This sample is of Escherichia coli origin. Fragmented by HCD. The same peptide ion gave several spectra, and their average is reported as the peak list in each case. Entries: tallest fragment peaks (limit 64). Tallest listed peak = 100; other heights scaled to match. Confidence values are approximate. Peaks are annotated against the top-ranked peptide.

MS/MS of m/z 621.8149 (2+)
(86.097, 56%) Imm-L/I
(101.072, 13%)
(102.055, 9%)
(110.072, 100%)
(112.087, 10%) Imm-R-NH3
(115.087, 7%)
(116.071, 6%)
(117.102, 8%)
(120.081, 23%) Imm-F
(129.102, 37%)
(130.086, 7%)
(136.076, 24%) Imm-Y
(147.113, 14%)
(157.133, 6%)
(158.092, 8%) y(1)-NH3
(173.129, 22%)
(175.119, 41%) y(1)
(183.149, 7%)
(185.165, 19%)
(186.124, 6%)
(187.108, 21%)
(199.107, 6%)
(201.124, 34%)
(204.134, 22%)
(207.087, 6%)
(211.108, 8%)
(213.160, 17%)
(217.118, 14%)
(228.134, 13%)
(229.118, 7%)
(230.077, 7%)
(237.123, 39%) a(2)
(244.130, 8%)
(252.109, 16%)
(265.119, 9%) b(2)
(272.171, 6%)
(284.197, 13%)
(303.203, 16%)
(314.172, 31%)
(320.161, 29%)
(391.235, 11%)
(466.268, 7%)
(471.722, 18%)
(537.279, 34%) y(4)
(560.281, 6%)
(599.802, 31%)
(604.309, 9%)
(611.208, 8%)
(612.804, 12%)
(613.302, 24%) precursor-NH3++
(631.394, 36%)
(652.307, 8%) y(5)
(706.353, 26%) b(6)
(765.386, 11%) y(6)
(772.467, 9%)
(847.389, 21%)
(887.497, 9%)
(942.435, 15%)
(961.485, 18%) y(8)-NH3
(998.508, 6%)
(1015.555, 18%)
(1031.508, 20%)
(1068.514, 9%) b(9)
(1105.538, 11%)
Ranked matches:
- TYGRLDFTNR	0.99
Modifications: none
Formula: C54H83N17O17
Calculated monoisotopic mass: 1241.6153 Da
Bonds covered: 5 of 9